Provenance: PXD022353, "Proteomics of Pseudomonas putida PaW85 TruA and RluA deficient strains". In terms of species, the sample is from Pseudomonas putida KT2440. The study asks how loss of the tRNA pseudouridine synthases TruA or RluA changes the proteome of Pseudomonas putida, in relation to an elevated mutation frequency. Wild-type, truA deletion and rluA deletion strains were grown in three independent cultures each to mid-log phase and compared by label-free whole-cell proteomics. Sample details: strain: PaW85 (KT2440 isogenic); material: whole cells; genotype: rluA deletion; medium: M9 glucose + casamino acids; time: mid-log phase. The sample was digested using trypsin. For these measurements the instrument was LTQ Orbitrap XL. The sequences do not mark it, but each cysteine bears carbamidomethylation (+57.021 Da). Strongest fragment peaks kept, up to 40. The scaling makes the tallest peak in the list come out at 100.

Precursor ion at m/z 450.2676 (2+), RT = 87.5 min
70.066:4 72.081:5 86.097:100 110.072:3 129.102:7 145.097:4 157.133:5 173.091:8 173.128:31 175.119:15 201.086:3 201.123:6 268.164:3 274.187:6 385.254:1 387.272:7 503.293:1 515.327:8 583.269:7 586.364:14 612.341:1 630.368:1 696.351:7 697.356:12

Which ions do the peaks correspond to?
{"175.119": "y(1)", "274.187": "y(2)", "387.272": "y(3)", "515.327": "y(4)", "586.364": "y(5)", "201.086": "b(2)", "173.091": "a(2)", "72.081": "imm. V", "86.097": "imm. L/I"}

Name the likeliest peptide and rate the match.
EAIAQIVR
Conf.: 0.99

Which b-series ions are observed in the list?
b2.

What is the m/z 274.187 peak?
mz=274.187; ion=y(2); description=the last 2 residues (VR), charge 1+

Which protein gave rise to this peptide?
Exodeoxyribonuclease 7 large subunit (xseA, Q88P26), residues 186 to 193.

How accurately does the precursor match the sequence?
Computed m/z 450.2691, giving -3.3 ppm error.